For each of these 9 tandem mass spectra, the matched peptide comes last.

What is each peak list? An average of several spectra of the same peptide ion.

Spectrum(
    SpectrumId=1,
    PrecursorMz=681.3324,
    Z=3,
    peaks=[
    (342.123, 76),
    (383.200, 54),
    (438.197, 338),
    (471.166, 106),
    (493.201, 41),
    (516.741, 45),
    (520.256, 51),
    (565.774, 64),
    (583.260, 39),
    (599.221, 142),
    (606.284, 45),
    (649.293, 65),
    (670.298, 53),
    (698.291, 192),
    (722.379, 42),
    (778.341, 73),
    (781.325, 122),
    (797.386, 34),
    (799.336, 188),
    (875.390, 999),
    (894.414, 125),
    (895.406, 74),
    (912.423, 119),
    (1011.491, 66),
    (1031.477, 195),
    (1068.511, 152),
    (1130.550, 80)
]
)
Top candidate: DPEEQVTLVGVPEEHLGGH
Posterior probability: 0.99
Could also be: -
Calculated mass: 2040.9752 Da
Explained intensity: 98%
Order not fixed by the main ion series: D1-E3, L16-H19
Interpreted peaks:
b3: 342.123
y4: 383.200
y8++: 438.197
b4: 471.166
int. PEEH: 493.201
y5: 520.256
y11++: 565.774
int. PEEQV: 583.260
b5: 599.221
int. PEEHL: 606.284
y6: 649.293
a6: 670.298
b6: 698.291
y14++: 722.379
y7: 778.341
b7-H2O: 781.325
b7: 799.336
y8: 875.390
b8-H2O: 894.414
b8-NH3: 895.406
b8: 912.423
b9: 1011.491
y10: 1031.477
b10: 1068.511
y11: 1130.550

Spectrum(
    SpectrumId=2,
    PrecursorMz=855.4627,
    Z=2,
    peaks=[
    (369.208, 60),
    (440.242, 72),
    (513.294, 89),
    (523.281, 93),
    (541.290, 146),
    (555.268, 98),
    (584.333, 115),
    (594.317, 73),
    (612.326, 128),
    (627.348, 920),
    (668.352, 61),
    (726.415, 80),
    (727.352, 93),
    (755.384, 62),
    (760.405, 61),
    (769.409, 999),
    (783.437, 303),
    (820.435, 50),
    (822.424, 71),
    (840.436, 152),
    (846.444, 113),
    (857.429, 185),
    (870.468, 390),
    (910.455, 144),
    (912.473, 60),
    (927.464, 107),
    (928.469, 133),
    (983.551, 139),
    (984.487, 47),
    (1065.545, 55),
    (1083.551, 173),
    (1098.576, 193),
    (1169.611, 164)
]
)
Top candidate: ATPTGLADLSGVPGGAGLR
Posterior probability: 0.90
Could also be: -
Calculated mass: 1708.9108 Da
Explained intensity: 88%
Order not fixed by the main ion series: A1-T2, P3-L6, P13-R19
Interpreted peaks:
int. PTGL: 369.208
int. PTGLA: 440.242
a6: 513.294
b6-H2O: 523.281
b6: 541.290
int. PTGLAD: 555.268
a7: 584.333
b7-H2O: 594.317
b7: 612.326
y7: 627.348
y8: 726.415
b8: 727.352
y17-H2O++: 760.405
y17++: 769.409
y9: 783.437
b9-H2O: 822.424
b9: 840.436
precursor-H2O++: 846.444
y10: 870.468
b10: 927.464
y11: 983.551
b11: 984.487
b12-H2O: 1065.545
b12: 1083.551
y12: 1098.576
y13: 1169.611

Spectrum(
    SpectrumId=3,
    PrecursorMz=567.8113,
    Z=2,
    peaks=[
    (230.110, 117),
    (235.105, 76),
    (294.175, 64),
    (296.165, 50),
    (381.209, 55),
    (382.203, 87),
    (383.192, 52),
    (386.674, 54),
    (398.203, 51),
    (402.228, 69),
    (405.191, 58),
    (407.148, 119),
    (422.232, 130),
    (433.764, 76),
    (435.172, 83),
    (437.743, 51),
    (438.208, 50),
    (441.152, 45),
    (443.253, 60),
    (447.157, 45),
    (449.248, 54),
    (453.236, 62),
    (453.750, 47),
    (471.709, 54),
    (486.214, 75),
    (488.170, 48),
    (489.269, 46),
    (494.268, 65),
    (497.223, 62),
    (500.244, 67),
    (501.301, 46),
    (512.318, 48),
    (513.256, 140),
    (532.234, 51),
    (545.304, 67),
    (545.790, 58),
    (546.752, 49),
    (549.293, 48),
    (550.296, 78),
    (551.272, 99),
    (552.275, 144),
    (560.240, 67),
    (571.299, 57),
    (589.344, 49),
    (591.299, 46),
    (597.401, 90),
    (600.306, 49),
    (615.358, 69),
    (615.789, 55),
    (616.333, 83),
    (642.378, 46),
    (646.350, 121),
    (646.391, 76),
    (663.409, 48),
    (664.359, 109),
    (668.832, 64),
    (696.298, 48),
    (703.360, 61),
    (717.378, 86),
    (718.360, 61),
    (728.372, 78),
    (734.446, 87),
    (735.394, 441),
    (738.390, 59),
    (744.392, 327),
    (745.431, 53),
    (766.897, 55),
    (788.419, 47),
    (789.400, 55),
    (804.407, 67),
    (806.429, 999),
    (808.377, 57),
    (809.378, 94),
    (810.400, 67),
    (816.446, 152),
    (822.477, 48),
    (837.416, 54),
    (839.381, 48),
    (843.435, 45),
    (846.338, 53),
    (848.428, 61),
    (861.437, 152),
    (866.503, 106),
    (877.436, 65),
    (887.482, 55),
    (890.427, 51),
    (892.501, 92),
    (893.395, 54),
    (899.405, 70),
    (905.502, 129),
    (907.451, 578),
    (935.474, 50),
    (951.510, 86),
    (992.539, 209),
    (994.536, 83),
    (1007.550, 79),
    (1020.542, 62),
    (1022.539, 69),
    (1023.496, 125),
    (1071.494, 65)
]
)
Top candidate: AASVAALEQFK
Posterior probability: 0.99
Could also be: -
Calculated mass: 1133.6081 Da
Explained intensity: 31%
Order not fixed by the main ion series: F10-K11
Interpreted peaks:
b3: 230.110
y2: 294.175
b5-H2O: 382.203
y3: 422.232
b6-H2O: 453.236
y4: 551.272
y5-H2O: 646.350
y5: 664.359
y6-H2O: 717.378
y6-NH3: 718.360
y6: 735.394
y7-H2O: 788.419
y7-NH3: 789.400
y7: 806.429
y8-H2O: 887.482
y8: 905.502
y9: 992.539

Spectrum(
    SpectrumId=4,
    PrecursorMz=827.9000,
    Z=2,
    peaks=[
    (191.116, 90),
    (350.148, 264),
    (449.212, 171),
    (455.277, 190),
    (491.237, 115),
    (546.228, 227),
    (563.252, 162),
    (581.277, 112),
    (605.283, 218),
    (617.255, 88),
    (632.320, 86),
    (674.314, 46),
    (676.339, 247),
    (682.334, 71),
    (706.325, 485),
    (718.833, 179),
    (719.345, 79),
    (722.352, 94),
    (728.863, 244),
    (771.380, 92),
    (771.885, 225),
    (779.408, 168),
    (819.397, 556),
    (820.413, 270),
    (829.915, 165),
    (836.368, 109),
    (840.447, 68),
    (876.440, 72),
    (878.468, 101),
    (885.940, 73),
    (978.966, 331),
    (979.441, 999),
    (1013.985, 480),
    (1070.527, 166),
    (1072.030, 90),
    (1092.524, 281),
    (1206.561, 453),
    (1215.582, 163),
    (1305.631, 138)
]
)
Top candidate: AFMVNLC(+57.02)LTNQTDK
Posterior probability: 0.99
Could also be: -
Calculated mass: 1653.7855 Da
Explained intensity: 62%
Order not fixed by the main ion series: A1-F2, Q11-K14
Interpreted peaks:
a2: 191.116
b3: 350.148
b4: 449.212
y4: 491.237
b5-NH3: 546.228
b5: 563.252
y5: 605.283
b6: 676.339
y6: 706.325
y12++: 718.833
y12++ 13C: 719.345
y7: 819.397
y7 13C: 820.413
b7: 836.368
y8: 979.441
y9: 1092.524
y10: 1206.561
y11: 1305.631

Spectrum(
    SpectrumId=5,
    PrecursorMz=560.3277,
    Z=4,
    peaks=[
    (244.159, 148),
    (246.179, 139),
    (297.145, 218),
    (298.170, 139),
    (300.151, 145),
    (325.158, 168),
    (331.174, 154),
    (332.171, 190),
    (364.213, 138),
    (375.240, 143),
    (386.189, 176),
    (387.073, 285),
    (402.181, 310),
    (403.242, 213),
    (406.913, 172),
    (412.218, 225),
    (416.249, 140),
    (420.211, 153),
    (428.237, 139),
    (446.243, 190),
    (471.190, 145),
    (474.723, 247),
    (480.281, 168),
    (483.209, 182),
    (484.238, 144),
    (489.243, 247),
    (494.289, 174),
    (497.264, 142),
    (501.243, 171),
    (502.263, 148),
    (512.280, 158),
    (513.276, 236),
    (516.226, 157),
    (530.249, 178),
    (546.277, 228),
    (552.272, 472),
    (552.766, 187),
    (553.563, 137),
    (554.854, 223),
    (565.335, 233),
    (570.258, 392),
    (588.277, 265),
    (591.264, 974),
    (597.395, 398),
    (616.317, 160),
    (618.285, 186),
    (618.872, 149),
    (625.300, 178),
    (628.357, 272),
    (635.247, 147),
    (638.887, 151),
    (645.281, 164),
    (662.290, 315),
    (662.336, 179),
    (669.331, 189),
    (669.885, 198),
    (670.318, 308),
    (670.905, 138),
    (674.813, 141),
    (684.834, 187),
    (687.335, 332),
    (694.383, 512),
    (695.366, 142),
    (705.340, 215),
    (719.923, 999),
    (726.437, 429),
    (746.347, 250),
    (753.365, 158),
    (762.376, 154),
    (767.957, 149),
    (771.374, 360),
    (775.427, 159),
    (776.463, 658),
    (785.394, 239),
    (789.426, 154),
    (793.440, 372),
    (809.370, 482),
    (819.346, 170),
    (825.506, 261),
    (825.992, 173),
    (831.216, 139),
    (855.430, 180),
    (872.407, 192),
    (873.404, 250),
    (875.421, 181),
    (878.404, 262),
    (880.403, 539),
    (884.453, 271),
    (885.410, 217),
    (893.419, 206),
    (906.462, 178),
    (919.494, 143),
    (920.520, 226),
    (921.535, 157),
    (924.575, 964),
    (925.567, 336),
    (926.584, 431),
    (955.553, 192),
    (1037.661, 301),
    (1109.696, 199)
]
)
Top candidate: AASVAGMVLTTQAIVVEKPKPK
Posterior probability: 0.99
Could also be: -
Calculated mass: 2237.2817 Da
Explained intensity: 27%
Order not fixed by the main ion series: A1-V4, A5-M7, K18-K20, P21-K22
Interpreted peaks:
y2: 244.159
y13+++: 480.281
y10++: 554.854
b7-H2O: 570.258
b7: 588.277
y5: 597.395
y11++: 618.872
b8-H2O: 669.331
b8: 687.335
y13++: 719.923
y6: 726.437
y14-NH3++: 767.957
y14++: 776.463
y7: 825.506
y15++: 825.992
y8: 924.575
y8 13C: 925.567
y18++: 955.553
y9: 1037.661

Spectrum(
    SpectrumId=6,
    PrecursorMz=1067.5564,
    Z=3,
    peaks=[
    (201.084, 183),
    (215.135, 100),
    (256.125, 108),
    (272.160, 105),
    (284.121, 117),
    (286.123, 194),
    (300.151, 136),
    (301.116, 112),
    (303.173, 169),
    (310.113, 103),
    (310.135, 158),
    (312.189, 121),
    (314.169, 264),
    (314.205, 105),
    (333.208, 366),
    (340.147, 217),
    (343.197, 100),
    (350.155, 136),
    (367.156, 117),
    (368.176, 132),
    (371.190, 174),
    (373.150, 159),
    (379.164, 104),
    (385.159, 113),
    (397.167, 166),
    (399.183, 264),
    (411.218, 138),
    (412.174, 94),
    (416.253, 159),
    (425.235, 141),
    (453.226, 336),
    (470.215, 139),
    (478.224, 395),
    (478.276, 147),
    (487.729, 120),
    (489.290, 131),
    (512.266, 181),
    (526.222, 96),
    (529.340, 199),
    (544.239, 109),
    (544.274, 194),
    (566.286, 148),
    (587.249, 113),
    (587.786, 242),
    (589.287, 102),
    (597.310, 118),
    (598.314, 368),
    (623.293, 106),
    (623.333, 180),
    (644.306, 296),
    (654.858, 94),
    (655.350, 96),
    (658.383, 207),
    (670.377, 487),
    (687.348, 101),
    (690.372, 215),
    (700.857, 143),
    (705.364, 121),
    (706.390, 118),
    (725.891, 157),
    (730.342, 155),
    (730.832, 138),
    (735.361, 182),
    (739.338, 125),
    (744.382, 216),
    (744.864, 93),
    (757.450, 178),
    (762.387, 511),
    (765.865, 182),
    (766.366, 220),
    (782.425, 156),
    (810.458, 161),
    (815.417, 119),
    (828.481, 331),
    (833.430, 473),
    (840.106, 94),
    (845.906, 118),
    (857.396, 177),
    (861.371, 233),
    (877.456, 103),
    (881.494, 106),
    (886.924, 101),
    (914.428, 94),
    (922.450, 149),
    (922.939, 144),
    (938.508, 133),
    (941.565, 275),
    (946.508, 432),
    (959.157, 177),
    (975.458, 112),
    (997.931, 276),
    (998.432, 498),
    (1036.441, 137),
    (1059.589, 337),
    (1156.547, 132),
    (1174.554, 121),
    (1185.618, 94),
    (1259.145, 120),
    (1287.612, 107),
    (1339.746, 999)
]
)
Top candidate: AELPPDSFGPYIISMATAPSDVLAVELLQR
Posterior probability: 0.99
Could also be: -
Calculated mass: 3199.6475 Da
Explained intensity: 29%
Order not fixed by the main ion series: A1-E2, P5-D6, S7-F8, P10-I12, I13-A18, P19-V22, Q29-R30
Interpreted peaks:
b2: 201.084
int. APS: 256.125
int. AVE: 300.151
y2: 303.173
int. PPD: 310.135
b3: 314.169
int. IIS: 314.205
int. PPDS: 397.167
int. PSDV: 399.183
b4: 411.218
y3: 416.253
int. PSDVL: 512.266
y4: 529.340
int. PPDSF: 544.239
b6: 623.293
y5: 658.383
y12++: 670.377
int. PYIISM: 705.364
y6: 757.450
y7: 828.481
b8: 857.396
b9: 914.428
y8: 941.565
b12: 1287.612
y12: 1339.746

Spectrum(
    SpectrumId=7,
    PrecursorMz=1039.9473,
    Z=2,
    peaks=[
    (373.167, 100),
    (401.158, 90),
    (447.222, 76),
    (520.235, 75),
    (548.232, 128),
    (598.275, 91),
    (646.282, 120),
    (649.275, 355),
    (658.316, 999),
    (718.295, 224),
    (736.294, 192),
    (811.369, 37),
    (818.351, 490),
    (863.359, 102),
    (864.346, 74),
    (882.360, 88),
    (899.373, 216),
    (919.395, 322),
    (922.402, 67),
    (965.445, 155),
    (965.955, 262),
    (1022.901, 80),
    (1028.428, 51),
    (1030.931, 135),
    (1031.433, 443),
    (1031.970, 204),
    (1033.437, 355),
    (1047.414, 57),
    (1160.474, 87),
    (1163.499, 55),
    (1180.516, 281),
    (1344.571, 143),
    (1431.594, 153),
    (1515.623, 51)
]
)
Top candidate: ADDVFTSYFNTC(+57.02)PNQGSR
Posterior probability: 0.99
Could also be: -
Calculated mass: 2077.8800 Da
Explained intensity: 74%
Order not fixed by the main ion series: A1-V4, P13-N14, Q15-R18
Interpreted peaks:
a4: 373.167
b4: 401.158
y4: 447.222
a5: 520.235
b5: 548.232
b6: 649.275
y6: 658.316
b7-H2O: 718.295
b7: 736.294
y7: 818.351
b8: 899.373
y8: 919.395
b9-H2O: 1028.428
precursor-H2O++: 1030.931
precursor-NH3++: 1031.433
y9: 1033.437
b10: 1160.474
y10-NH3: 1163.499
y10: 1180.516

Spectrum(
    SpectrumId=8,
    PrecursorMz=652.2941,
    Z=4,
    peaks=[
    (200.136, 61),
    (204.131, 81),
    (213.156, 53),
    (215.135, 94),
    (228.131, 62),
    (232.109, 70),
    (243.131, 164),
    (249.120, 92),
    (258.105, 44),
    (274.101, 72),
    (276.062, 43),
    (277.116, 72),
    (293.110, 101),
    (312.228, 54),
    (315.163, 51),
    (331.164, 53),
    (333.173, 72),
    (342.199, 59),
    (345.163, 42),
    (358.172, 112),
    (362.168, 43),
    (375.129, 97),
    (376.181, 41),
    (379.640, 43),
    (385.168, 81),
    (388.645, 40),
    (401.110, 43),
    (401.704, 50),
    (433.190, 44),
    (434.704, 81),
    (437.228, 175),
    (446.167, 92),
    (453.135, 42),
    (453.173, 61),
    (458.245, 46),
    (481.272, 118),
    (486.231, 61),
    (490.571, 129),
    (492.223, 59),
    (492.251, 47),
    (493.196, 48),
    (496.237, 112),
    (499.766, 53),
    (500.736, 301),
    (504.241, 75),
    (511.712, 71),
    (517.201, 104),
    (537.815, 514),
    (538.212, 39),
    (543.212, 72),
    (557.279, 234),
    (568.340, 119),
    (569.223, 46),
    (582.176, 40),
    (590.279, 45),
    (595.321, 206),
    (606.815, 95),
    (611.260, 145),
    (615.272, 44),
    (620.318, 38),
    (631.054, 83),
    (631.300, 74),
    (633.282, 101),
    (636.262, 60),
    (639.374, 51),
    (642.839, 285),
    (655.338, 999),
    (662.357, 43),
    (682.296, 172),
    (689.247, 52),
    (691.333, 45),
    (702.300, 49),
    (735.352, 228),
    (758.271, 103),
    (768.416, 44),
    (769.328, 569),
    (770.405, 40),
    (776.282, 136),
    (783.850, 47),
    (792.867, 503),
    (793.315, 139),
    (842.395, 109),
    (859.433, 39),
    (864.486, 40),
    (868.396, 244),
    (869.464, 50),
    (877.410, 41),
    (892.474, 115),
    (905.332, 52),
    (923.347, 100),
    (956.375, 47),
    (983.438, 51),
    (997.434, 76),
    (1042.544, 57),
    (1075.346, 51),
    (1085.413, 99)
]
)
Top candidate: C(+57.02)VDAAGDSFVDC(+57.02)PVLPSGRPC(+57.02)GNR
Posterior probability: 0.99
Could also be: -
Calculated mass: 2605.1472 Da
Explained intensity: 37%
Order not fixed by the main ion series: C1-D3, G6-D7, P16-R24
Interpreted peaks:
a2: 232.109
int. DAA: 258.105
int. FVD: 362.168
b3: 375.129
y12+++: 437.228
b4: 446.167
y13+++: 490.571
y9-NH3++: 492.223
y9++: 500.736
b5: 517.201
y10++: 557.279
y11++: 606.815
y12++: 655.338
b7: 689.247
y13++: 735.352
b8-H2O: 758.271
b8: 776.282
y14++: 792.867
y15++: 842.395
b9-H2O: 905.332
b9: 923.347
y9-NH3: 983.438

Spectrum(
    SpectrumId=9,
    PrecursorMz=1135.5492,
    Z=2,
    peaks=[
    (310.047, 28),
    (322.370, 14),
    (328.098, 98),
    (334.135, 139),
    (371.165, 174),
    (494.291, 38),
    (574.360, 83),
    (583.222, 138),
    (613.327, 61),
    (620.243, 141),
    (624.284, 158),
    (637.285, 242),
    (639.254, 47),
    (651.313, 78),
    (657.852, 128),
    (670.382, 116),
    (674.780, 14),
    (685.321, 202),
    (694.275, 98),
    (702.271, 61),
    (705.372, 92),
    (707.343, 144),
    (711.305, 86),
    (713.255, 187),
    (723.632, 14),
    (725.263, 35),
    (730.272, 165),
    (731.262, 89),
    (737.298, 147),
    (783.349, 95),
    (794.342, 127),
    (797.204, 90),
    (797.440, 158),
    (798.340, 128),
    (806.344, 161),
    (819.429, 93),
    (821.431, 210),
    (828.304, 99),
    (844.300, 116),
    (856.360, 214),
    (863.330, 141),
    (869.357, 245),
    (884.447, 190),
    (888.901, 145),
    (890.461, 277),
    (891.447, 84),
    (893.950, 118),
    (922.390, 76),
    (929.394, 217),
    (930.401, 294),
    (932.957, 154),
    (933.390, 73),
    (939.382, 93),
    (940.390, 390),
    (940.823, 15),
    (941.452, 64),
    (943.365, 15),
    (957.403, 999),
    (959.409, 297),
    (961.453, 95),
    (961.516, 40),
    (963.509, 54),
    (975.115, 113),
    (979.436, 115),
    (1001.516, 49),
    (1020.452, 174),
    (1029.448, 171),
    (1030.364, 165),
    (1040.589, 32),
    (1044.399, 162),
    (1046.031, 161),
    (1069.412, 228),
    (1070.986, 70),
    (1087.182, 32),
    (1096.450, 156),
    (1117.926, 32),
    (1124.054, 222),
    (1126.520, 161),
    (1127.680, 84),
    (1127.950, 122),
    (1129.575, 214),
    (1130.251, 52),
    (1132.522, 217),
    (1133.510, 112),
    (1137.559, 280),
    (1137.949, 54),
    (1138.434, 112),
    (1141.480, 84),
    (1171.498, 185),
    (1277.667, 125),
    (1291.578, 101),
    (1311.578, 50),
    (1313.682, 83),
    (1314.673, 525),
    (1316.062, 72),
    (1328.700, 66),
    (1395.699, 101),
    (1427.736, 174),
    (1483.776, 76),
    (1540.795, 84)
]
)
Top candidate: AFTSYC(+57.02)GGLPSPAAANNPLAYK
Posterior probability: 0.90
Could also be: -
Calculated mass: 2269.0838 Da
Explained intensity: 20%
Order not fixed by the main ion series: A1-C6, P10-S11, P12-A13, N17-P18, L19-K22
Interpreted peaks:
y4: 494.291
y6: 705.372
b6: 730.272
y7: 819.429
b8: 844.300
y8: 890.461
b9-H2O: 939.382
b9: 957.403
y9: 961.516
precursor-H2O++: 1126.520
y11: 1129.575
b11: 1141.480
b13-H2O: 1291.578
y13: 1313.682
y15: 1483.776
y16: 1540.795

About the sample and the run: The sample was sourced from Zea mays. Fragmentation was carried out by CID.